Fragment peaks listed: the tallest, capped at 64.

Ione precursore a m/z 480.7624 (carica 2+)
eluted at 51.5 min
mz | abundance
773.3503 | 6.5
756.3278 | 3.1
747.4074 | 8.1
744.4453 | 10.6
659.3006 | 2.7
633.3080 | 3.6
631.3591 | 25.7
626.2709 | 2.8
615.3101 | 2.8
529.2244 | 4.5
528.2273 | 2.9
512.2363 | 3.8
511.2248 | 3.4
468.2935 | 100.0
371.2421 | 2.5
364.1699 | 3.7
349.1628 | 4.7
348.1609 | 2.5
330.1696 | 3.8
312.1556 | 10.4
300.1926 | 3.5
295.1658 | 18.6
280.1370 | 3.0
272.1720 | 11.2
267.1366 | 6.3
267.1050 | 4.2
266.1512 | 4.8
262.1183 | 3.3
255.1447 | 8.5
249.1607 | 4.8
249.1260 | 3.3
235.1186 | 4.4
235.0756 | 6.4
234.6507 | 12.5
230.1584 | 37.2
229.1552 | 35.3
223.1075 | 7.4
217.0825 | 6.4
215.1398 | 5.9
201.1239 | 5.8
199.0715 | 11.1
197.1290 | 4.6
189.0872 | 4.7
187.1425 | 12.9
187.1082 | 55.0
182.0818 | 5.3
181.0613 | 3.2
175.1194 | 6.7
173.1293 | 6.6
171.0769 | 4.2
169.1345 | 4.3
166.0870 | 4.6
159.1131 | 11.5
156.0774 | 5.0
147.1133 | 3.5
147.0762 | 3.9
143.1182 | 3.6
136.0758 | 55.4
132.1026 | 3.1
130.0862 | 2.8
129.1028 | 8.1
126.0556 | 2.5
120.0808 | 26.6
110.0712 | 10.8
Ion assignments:
175.12 y1 +R
272.17 y2 +P
371.24 y3 +V
468.29 y4 +P
234.65 y4++
631.36 y5 +Y
744.45 y6 +L
217.08 b2 +ES
330.17 b3 +L
255.14 y2-NH3
199.07 b2-H2O
312.16 b3-H2O
189.09 a2
169.13 int. PV-CO
173.13 int. SL-CO
197.13 int. PV
201.12 int. SL
136.08 immonium Y
Proposed sequence: ESLYPVPR
Match confidence: 0.99
Other possibilities: none
Modifications: none | Molecular formula: C44H69N11O13 | Monoisotopic mass: 959.5076 Da | Share of listed intensity explained: 44% | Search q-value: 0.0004 | Peptide ends: one end was not made by the enzyme | Residues the ladder does not order: E1-S2

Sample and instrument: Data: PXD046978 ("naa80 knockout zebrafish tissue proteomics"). The biological source of the sample is Danio rerio. Sample conditions: material: gut; genotype: wild type. The protease here was trypsin. The measurements used Orbitrap Exploris 480 as the mass spectrometer and HCD for fragmentation.